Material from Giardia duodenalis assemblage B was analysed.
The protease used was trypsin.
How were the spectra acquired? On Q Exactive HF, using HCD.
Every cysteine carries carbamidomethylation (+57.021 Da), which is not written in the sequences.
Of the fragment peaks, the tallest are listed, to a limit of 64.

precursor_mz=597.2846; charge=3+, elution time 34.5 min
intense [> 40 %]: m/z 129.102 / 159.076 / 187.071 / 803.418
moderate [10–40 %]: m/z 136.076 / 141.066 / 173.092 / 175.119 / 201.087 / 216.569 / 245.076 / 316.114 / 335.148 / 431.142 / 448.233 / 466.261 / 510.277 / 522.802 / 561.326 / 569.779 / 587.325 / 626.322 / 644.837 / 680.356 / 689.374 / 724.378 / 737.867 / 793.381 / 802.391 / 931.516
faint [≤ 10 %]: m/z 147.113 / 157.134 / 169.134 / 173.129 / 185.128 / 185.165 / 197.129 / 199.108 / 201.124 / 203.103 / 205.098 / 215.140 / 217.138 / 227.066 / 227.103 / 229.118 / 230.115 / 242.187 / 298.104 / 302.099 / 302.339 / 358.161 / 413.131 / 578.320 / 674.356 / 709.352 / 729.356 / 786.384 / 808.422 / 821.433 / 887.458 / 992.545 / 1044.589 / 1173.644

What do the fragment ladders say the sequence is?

The precursor is at m/z 597.2846, its charge is 3+, and its neutral mass is 1788.832 Da.

y ions: C-terminus first, starting mass water plus a proton (19.018):
y1 175.119: +156.101 = R
y2 335.148: +160.029 = C(+57.02)
y3 448.233: +113.085 = L/I
y5 689.374: +241.141 = a gap (could be L/I + Q, in either order)
y6 803.418: +114.044 = N
y7 931.516: +128.098 = K
y8 1044.589: +113.073 = L/I
y9 1173.644: +129.055 = E
Going from the last y ion to the whole peptide (MH+): 616.20 = residues left unassigned

b-ion series, N-terminus onward, starting at 1.007 (a proton):
b ion 187.071: +186.064 = a gap (could be W, or A + D, or E + G, in either order)
b ion 316.114: +129.043 = E
b ion 431.142: +115.028 = D

Across the two ladders, b 431.142 to the complement of y 1173.644: 186.06 = a gap (could be W, or A + D, or E + G, in either order)

Partial sequence: [186.064 Da]ED[186.06 Da]ELKN[241.141 Da]LCR. L is written for L/I.

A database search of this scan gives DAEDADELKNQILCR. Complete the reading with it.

186.064 Da is DA, whose residues add up to 186.064.
186.06 Da is AD, whose residues add up to 186.064.
241.141 Da is QI, whose residues add up to 241.143.
Its calculated mass is 1788.831 Da, and the precursor gives 1788.832.

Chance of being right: 99%
Annotated peaks: 159.076 a2, 173.092 int AE-CO, 175.119 y1, 187.071 b2, 201.087 int AE, 227.066 int ED-H2O, 242.187 int LK, 245.076 int ED, 298.104 b3-H2O, 302.099 int DAD, 316.114 b3, 335.148 y2, 358.161 int DEL, 413.131 b4-H2O, 431.142 b4, 448.233 y3, 466.261 y7(2+), 522.802 y8(2+), 578.320 y9-H2O(2+), 587.325 y9(2+), 644.837 y10(2+), 680.356 y11(2+), 689.374 y5, 729.356 y12-NH3(2+), 737.867 y12(2+), 793.381 y13-H2O(2+), 802.391 y13(2+), 803.418 y6, 931.516 y7, 1044.589 y8, 1173.644 y9